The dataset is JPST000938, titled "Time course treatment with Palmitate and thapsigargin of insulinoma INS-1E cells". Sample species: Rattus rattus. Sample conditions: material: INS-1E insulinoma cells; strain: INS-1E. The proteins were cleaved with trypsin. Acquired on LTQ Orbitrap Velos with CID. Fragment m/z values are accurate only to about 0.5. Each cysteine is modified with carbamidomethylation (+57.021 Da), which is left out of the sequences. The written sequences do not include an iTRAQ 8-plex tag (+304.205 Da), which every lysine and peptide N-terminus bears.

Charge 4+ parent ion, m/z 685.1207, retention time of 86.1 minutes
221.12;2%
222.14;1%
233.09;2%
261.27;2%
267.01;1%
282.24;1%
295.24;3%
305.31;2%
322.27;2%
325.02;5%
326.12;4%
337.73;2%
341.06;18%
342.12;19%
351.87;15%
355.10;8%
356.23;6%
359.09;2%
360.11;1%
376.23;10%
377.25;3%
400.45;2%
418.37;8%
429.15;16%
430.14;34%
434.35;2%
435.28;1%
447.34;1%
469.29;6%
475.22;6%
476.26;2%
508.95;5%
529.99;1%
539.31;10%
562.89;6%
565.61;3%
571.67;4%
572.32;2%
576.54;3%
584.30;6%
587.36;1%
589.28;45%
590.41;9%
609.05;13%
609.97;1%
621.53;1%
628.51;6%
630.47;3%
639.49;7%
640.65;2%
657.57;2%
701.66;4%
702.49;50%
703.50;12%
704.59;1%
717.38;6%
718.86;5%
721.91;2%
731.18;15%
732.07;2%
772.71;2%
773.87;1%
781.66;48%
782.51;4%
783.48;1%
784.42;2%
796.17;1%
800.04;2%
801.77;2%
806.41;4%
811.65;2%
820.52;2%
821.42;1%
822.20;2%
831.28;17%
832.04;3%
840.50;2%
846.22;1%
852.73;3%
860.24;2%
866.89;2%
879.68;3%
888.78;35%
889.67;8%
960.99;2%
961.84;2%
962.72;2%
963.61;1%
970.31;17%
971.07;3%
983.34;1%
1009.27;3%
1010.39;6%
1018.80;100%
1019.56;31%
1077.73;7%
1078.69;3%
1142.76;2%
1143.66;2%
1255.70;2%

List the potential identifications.
LGNLPYDVTEDSIKDFFR
Match probability: 99%

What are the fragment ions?
y2 = 322.27 | b4^2+ = 351.87 | b1 = 418.37 | y3 = 469.29 | b2 = 475.22 | b2 isotope = 476.26 | y5^2+ = 508.95 | b7^2+ = 539.31 | y4 = 584.30 | b3 = 589.28 | b3 isotope = 590.41 | y7^2+ = 609.05 | b9-H2O^2+ = 630.47 | b9^2+ = 639.49 | b4 = 702.49 | b4 isotope = 703.50 | y9^2+ = 731.18 | y10^2+ = 781.66 | y11^2+ = 831.28 | y12^2+ = 888.78 | b6 = 962.72 | b6 isotope = 963.61 | y13^2+ = 970.31 | y14^2+ = 1018.80

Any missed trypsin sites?
The number of missed sites is 1: after K14.

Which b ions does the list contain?
b1, b2, b3, b4, b6, b7 and b9.

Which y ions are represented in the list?
y2, y3, y4, y5, y7, y9, y10, y11, y12, y13 and y14.

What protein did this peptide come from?
Eukaryotic translation initiation factor 4B (Eif4b, Q5RKG9, Rattus norvegicus), residues 100 to 117.